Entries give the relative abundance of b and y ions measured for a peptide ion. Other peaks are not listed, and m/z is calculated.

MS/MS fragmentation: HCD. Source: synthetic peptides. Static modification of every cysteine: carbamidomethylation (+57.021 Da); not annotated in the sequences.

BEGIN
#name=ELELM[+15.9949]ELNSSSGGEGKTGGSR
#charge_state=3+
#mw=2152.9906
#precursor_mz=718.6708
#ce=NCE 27
Ion m/z,height,annotation
175.119,68,y1
243.134,260,b2
331.683,36,y7^2+
372.177,274,b3
376.194,62,y4
424.715,30,y9^2+
477.242,102,y5
485.261,49,b4
496.741,93,y11^2+
540.257,155,y12^2+
583.773,299,y13^2+
632.296,155,b5
640.795,763,y14^2+
662.358,71,y7
697.337,830,y15^2+
761.339,41,b6
761.858,919,y16^2+
835.376,1000,y17^2+
848.422,36,y9
891.918,501,y18^2+
905.444,82,y10
956.439,419,y19^2+
992.476,48,y11
1079.508,66,y12
1280.583,56,y14
END

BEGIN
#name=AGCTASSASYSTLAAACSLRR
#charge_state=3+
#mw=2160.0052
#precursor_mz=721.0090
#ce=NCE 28
Ion m/z,height,annotation
129.066,34,b2
175.119,32,y1
289.096,139,b3
390.144,29,b4
461.181,26,b5
603.325,31,y11^2+
684.856,54,y12^2+
728.372,181,y13^2+
763.891,237,y14^2+
807.407,411,y15^2+
850.923,1000,y16^2+
886.441,704,y17^2+
936.965,617,y18^2+
1016.981,28,y19^2+
1045.491,9,y20^2+
END

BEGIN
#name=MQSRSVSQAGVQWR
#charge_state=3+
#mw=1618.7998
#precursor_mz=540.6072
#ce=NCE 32
Ion m/z,height,annotation
175.119,190,y1
260.106,129,b2
294.666,30,y4^2+
295.639,19,b5^2+
345.174,66,b6^2+
361.198,133,y2
388.690,72,b7^2+
452.719,54,b8^2+
466.241,18,y8^2+
488.237,29,b9^2+
489.257,445,y3
503.239,32,b4
559.291,22,y10^2+
588.325,162,y4
590.271,68,b5
630.312,22,b12^2+
637.342,69,y11^2+
645.347,1000,y5
680.858,584,y12^2+
689.340,180,b6
716.384,796,y6
744.887,453,y13^2+
776.372,210,b7
844.442,125,y7
904.431,176,b8
931.474,77,y8
1032.489,75,b10
1117.575,19,y10
END

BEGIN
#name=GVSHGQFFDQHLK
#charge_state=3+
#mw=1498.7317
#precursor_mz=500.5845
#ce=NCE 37
Ion m/z,height,annotation
147.113,314,y1
157.097,268,b2
199.132,26,y3^2+
244.129,20,b3
260.197,365,y2
263.161,17,y4^2+
283.638,22,b6^2+
357.172,17,b7^2+
394.208,114,y6^2+
397.256,584,y3
438.210,168,b5
525.314,308,y4
566.268,713,b6
628.812,109,y10^2+
640.341,1000,y5
672.328,76,y11^2+
677.320,28,b12^2+
713.337,462,b7
787.410,452,y6
934.478,174,y7
975.432,63,b9
1062.537,16,y8
1103.490,84,b10
1119.558,263,y9
END

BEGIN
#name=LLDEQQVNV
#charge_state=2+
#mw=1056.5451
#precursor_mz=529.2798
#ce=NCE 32
Ion m/z,height,annotation
118.086,518,y1
227.175,487,b2
232.129,943,y2
331.198,100,y3
342.202,324,b3
459.256,102,y4
471.245,436,b4
599.304,476,b5
727.362,1000,b6
826.430,269,b7
END

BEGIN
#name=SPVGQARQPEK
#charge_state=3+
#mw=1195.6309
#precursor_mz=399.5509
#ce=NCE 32
Ion m/z,height,annotation
147.113,246,y1
185.092,211,b2
276.155,21,y2
284.160,27,b3
341.182,5,b4
364.706,21,y6^2+
373.208,123,y3
412.722,16,b8^2+
428.735,74,y7^2+
457.246,1000,y8^2+
501.267,7,y4
506.780,909,y9^2+
555.307,144,y10^2+
657.368,58,y5
696.379,6,b7
728.405,204,y6
856.464,49,y7
913.485,266,y8
1012.553,36,y9
END

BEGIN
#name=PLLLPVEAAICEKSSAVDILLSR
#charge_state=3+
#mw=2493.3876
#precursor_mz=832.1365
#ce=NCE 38
Ion m/z,height,annotation
175.119,110,y1
211.144,1000,b2
262.151,62,y2
324.228,637,b3
375.235,39,y3
437.312,62,b4
488.319,57,y4
601.403,205,y5
716.430,64,y6
739.388,43,y13^2+
795.930,28,y14^2+
815.499,47,y7
866.967,43,y16^2+
886.536,45,y8
931.488,41,y17^2+
973.568,135,y9
981.022,27,y18^2+
1029.549,142,y19^2+
1060.587,238,b20^2+
1060.600,238,y10
1188.695,122,y11
1317.737,82,y12
1477.768,234,y13
1590.852,102,y14
1661.889,37,y15
END